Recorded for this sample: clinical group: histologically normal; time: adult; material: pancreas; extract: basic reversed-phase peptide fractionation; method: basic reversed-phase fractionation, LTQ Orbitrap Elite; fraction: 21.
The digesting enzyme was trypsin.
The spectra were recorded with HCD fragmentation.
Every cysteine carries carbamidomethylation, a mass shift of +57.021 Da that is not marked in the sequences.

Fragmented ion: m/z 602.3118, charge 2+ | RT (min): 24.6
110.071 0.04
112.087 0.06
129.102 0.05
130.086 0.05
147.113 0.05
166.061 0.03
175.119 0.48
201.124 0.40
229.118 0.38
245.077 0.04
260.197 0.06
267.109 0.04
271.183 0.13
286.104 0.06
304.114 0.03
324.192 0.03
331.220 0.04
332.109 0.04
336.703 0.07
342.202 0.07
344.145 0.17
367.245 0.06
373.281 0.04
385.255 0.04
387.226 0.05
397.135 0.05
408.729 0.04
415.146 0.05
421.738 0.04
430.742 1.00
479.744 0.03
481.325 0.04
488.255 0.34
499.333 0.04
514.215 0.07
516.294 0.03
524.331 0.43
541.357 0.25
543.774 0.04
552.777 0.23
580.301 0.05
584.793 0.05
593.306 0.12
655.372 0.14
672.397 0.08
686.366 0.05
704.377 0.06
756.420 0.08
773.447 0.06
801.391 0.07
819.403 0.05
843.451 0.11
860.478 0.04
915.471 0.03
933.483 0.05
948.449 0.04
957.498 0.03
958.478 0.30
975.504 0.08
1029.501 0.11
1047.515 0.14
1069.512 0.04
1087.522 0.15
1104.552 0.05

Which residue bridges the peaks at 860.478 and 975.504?
Taking the difference yields 115.026, in agreement with aspartate (D), residue mass 115.027.

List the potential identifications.
* VEDSTMPIRR	0.99

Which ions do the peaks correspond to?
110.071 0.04 [?]
112.087 0.06 [imm. R-NH3]
129.102 0.05 [?]
130.086 0.05 [?]
147.113 0.05 [?]
166.061 0.03 [?]
175.119 0.48 [y1+]
201.124 0.40 [a2+]
229.118 0.38 [b2+]
245.077 0.04 [int. ED]
260.197 0.06 [?]
267.109 0.04 [?]
271.183 0.13 [?]
286.104 0.06 [int. DST-H2O]
304.114 0.03 [int. DST]
324.192 0.03 [?]
331.220 0.04 [y2+]
332.109 0.04 [int. EDS]
336.703 0.07 [y5++]
342.202 0.07 [?]
344.145 0.17 [b3+]
367.245 0.06 [int. PIR]
373.281 0.04 [?]
385.255 0.04 [?]
387.226 0.05 [y6++]
397.135 0.05 [?]
408.729 0.04 [?]
415.146 0.05 [?]
421.738 0.04 [y7-H2O++]
430.742 1.00 [y7++]
479.744 0.03 [y8-NH3++]
481.325 0.04 [?]
488.255 0.34 [y8++]
499.333 0.04 [?]
514.215 0.07 [b5-H2O+]
516.294 0.03 [?]
524.331 0.43 [y4-NH3+]
541.357 0.25 [y4+]
543.774 0.04 [y9-H2O++]
552.777 0.23 [y9++]
580.301 0.05 [?]
584.793 0.05 [?]
593.306 0.12 [parent-H2O++]
655.372 0.14 [y5-NH3+]
672.397 0.08 [y5+]
686.366 0.05 [?]
704.377 0.06 [?]
756.420 0.08 [y6-NH3+]
773.447 0.06 [y6+]
801.391 0.07 [?]
819.403 0.05 [?]
843.451 0.11 [y7-NH3+]
860.478 0.04 [y7+]
915.471 0.03 [?]
933.483 0.05 [?]
948.449 0.04 [?]
957.498 0.03 [y8-H2O+]
958.478 0.30 [y8-NH3+]
975.504 0.08 [y8+]
1029.501 0.11 [b9+]
1047.515 0.14 [?]
1069.512 0.04 [?]
1087.522 0.15 [y9-NH3+]
1104.552 0.05 [y9+]